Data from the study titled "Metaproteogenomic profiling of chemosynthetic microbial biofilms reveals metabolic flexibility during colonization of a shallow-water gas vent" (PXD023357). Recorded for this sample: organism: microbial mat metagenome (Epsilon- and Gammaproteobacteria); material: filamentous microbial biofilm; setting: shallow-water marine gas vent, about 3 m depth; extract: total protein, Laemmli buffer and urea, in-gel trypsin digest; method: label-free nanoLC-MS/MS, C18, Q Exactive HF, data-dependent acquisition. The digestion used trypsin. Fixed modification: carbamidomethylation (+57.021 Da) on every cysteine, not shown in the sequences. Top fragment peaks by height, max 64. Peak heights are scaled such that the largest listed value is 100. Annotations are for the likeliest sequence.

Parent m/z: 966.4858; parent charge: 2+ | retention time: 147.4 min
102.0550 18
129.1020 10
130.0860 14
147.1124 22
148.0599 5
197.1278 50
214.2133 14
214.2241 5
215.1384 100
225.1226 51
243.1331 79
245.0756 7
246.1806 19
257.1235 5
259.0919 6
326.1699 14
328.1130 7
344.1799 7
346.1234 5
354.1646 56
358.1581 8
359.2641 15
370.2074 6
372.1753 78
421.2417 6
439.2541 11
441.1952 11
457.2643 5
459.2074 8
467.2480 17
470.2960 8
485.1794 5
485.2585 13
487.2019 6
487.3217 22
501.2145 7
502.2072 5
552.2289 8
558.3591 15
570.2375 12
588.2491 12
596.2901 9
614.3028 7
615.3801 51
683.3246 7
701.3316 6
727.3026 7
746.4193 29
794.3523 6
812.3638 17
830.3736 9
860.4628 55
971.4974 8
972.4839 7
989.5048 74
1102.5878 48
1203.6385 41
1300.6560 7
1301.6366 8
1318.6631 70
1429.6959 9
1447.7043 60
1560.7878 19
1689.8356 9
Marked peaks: a1 at 102.0550 | y1-18 at 129.1020 | y1-17 at 130.0860 | y1 at 147.1124 | a2 at 215.1384 | b2-18 at 225.1226 | b2 at 243.1331 | int ED at 245.0756 | y2 at 246.1806 | int GAQ at 257.1235 | int EDT-18 at 328.1130 | a3 at 344.1799 | int EDT at 346.1234 | b3-18 at 354.1646 | int LED at 358.1581 | y3 at 359.2641 | int GAQL at 370.2074 | b3 at 372.1753 | a4 at 457.2643 | int LEDT at 459.2074 | b4-18 at 467.2480 | y4-17 at 470.2960 | b4 at 485.2585 | int ELED at 487.2019 | y4 at 487.3217 | y5 at 558.3591 | b5-18 at 596.2901 | b5 at 614.3028 | y6 at 615.3801 | y7 at 746.4193 | b7-18 at 812.3638 | b7 at 830.3736 | y8 at 860.4628 | y9-18 at 971.4974 | y9-17 at 972.4839 | y9 at 989.5048 | y10 at 1102.5878 | y11 at 1203.6385 | y12-18 at 1300.6560 | y12-17 at 1301.6366 | y12 at 1318.6631 | y13-18 at 1429.6959 | y13 at 1447.7043 | y14 at 1560.7878 | y15 at 1689.8356
Best hit: EIELEDTLENMGAQLVK
Match probability: 0.99
PTMs: none
Calculated mass: 1930.9558 Da
Backbone bonds with an ion: 15 of 16
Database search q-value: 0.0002
Neutral mass: 1930.957 Da
Order not shown by the fragments: E1-I2